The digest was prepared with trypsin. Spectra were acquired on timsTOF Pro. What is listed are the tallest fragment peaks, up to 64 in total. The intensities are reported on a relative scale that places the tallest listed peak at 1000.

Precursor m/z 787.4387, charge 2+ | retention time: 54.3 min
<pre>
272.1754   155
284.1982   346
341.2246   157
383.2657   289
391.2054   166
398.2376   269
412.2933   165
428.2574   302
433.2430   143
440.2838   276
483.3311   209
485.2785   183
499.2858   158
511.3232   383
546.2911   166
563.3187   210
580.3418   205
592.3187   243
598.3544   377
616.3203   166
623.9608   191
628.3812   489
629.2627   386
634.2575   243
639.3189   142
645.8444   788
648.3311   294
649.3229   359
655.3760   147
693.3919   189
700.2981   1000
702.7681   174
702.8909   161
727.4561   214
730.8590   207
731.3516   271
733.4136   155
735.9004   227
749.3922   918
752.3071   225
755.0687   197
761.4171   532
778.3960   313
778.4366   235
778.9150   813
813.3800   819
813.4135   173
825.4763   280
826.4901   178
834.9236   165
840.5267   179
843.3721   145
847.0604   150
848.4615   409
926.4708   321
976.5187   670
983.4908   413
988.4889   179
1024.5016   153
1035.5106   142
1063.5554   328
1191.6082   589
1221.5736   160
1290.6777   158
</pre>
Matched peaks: {"y6": 749.3922, "y7 +V": 848.4615, "y9 +GA": 976.5187, "y10 +S": 1063.5554, "y12 +GA": 1191.6082, "y13 +V": 1290.6777, "y13²⁺": 645.8444, "b3 +VAI": 284.1982, "b4 +V": 383.2657, "b5 +G": 440.2838, "b6 +A": 511.3232, "b7 +S": 598.3544, "b8 +G": 655.3760, "b10 +AV": 825.4763, "b7-H2O": 580.3418, "a5": 412.2933, "a6": 483.3311, "p-H2O²⁺": 778.4366}
First choice: VAIVGASGAVGQEFLR [99%]
Modified residues: none; Elemental formula: C70H116N20O21; Calculated monoisotopic mass: 1572.8624 Da; Error: +0.3 ppm; Intensity explained: 36%; Bond coverage: 8 of 15; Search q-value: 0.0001; Order taken from the database: V1-I3, G11-R16